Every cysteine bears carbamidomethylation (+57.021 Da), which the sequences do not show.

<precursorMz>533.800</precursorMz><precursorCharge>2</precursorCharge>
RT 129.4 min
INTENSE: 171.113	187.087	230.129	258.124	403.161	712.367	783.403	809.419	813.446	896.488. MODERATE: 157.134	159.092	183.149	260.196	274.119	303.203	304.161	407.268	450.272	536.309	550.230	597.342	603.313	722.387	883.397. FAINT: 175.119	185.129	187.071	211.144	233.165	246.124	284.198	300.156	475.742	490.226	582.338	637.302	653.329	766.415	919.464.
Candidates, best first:
1) AVLADFFGVK [99%]
Mods: none | Elemental formula: C52H79N11O13 | Calculated mass: 1065.5859 Da | Matched intensity: 32% | Bond coverage: 6 of 9 | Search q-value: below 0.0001 | Protein match: Histidinol-phosphate aminotransferase (hisC, O67857) | Species: Aquifex aeolicus | Neutral mass: 1065.585 Da
Matched peaks: y8 at 896.49 | y7 at 783.40 | b2 at 171.11 | y6 at 712.37 | y5 at 597.34 | y3 at 303.20 | y4 at 450.27 | b3 at 284.20
Probable second peptide in the scan: GEILMDFIK, 2+, precursor 533.28. Ions: b2 at 187.07 | y2 at 260.20 | b3 at 300.16 | y3 at 407.27 | y5 at 653.33 | y6 at 766.42 | b8 at 919.46

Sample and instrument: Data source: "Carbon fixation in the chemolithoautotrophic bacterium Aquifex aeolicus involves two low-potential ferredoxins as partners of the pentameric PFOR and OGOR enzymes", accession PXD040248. The sample was obtained from Aquifex aeolicus. Protein cleavage by trypsin. Which instrument and fragmentation? Q Exactive and HCD.